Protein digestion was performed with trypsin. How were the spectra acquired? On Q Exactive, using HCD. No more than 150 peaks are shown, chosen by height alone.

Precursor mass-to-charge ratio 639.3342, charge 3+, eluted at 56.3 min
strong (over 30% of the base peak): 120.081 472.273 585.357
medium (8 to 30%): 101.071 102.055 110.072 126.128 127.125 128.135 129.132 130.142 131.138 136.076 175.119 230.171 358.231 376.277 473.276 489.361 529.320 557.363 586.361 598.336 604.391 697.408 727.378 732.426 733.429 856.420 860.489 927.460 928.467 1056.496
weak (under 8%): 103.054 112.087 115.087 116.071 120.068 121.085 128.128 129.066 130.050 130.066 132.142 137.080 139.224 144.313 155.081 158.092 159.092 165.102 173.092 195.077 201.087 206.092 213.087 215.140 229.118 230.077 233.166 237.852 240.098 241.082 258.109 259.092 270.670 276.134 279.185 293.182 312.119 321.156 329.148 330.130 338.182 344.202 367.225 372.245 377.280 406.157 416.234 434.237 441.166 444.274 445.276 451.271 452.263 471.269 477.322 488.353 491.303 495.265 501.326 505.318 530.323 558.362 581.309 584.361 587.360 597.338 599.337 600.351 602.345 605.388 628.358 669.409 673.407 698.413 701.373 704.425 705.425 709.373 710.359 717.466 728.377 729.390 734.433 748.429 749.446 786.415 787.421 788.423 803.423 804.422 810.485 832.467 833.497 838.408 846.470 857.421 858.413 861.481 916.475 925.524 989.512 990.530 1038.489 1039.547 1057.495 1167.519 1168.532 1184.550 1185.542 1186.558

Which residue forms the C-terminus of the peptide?
R = arginine.

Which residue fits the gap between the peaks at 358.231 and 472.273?
The gap comes to 114.042. The residue that fits is asparagine (N), residue mass 114.043.

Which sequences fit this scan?
[TMT6plex]-QNLFQEAEEFLYR (prob. 99%)

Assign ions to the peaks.
- immonium Q, 101.071
- immonium E, 102.055
- immonium R-NH3, 112.087
- immonium F, 120.081
- immonium F isotope, 121.085
- reporter, 126.128
- reporter, 127.125
- reporter, 128.128
- reporter, 128.135
- reporter, 129.132
- reporter, 130.142
- reporter, 131.138
- reporter isotope, 132.142
- immonium Y, 136.076
- immonium Y isotope, 137.080
- y1-NH3, 158.092
- int EA-CO, 173.092
- y1, 175.119
- int EA, 201.087
- tag ion, 230.171
- int QE-H2O, 240.098
- int EE-H2O, 241.082
- int QE, 258.109
- int EE, 259.092
- int FQ, 276.134
- int EAE-H2O, 312.119
- y2-NH3, 321.156
- int QEA, 329.148
- int EAE, 330.130
- y2, 338.182
- b1, 358.231
- y3-NH3, 434.237
- a2, 444.274
- a2 isotope, 445.276
- y3, 451.271
- b2, 472.273
- b2 isotope, 473.276
- a3, 557.363
- a3 isotope, 558.362
- y4-NH3, 581.309
- b3, 585.357
- b3 isotope, 586.361
- b3 2nd isotope, 587.360
- y4, 598.336
- y4 isotope, 599.337
- y5-H2O, 709.373
- y5-NH3, 710.359
- y5, 727.378
- y5 isotope, 728.377
- b4, 732.426
- b4 isotope, 733.429
- b4 2nd isotope, 734.433
- y6-H2O, 838.408
- y6, 856.420
- y6 isotope, 857.421
- b5, 860.489
- y7, 927.460
- y7 isotope, 928.467
- y8-H2O, 1038.489
- y8, 1056.496
- y8 isotope, 1057.495
- y9, 1184.550

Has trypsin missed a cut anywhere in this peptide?
Count: 0.

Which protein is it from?
Proteasome activator complex subunit 2 (PSME2, Q9UL46), residues 22 to 34.